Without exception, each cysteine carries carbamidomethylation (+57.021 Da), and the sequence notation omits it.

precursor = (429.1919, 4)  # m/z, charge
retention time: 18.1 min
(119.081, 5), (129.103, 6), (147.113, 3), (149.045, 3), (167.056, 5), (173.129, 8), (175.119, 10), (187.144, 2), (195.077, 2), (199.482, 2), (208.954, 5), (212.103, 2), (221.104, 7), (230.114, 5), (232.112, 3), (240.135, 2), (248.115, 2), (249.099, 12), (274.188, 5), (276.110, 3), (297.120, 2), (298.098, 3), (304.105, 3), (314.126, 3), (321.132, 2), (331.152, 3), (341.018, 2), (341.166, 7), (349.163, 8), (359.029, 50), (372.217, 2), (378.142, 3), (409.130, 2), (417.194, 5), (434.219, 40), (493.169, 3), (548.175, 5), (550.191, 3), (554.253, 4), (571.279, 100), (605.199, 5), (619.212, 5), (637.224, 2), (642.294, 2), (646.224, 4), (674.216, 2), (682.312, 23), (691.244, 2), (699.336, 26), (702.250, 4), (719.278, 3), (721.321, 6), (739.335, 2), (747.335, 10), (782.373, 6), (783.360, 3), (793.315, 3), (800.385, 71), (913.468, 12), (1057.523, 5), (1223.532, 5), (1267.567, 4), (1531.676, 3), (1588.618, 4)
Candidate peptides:
#1 M[Oxidation]QHEDGSITQHCVR, very strong
Modified residues: oxidation on M1; Precursor error: +1.5 ppm; Intensity explained: 60%; Protein match: Cell division protein DedD (FUT82_00650, A0A0B7GUI1); Location: 70-83; Order not fixed by the main ion series: M1-D5, G6-S7
Annotation:
(119.081, 5) = unassigned, (129.103, 6) = unassigned, (147.113, 3) = unassigned, (149.045, 3) = unassigned, (167.056, 5) = unassigned, (173.129, 8) = unassigned, (175.119, 10) = y1, (187.144, 2) = unassigned, (195.077, 2) = unassigned, (199.482, 2) = unassigned, (208.954, 5) = unassigned, (212.103, 2) = b2-CH4SO, (221.104, 7) = unassigned, (230.114, 5) = internal TQ, (232.112, 3) = unassigned, (240.135, 2) = unassigned, (248.115, 2) = unassigned, (249.099, 12) = unassigned, (274.188, 5) = y2, (276.110, 3) = unassigned, (297.120, 2) = unassigned, (298.098, 3) = internal HC, (304.105, 3) = unassigned, (314.126, 3) = unassigned, (321.132, 2) = unassigned, (331.152, 3) = unassigned, (341.018, 2) = unassigned, (341.166, 7) = unassigned, (349.163, 8) = b3-CH4SO, (359.029, 50) = unassigned, (372.217, 2) = unassigned, (378.142, 3) = unassigned, (409.130, 2) = unassigned, (417.194, 5) = y3-NH3, (434.219, 40) = y3, (493.169, 3) = unassigned, (548.175, 5) = unassigned, (550.191, 3) = unassigned, (554.253, 4) = y4-NH3, (571.279, 100) = y4, (605.199, 5) = unassigned, (619.212, 5) = unassigned, (637.224, 2) = unassigned, (642.294, 2) = y11-H2O²⁺, (646.224, 4) = unassigned, (674.216, 2) = unassigned, (682.312, 23) = y5-NH3, (691.244, 2) = unassigned, (699.336, 26) = y5, (702.250, 4) = unassigned, (719.278, 3) = unassigned, (721.321, 6) = unassigned, (739.335, 2) = unassigned, (747.335, 10) = unassigned, (782.373, 6) = y6-H2O, (783.360, 3) = y6-NH3, (793.315, 3) = unassigned, (800.385, 71) = y6, (913.468, 12) = y7, (1057.523, 5) = y9, (1223.532, 5) = unassigned, (1267.567, 4) = unassigned, (1531.676, 3) = unassigned, (1588.618, 4) = unassigned

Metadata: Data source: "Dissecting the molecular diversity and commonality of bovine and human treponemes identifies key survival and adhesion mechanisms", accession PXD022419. Conditions of this sample: organism: Treponema phagedenis; material: cell pellet. Digest: trypsin. Instrument used: Q Exactive.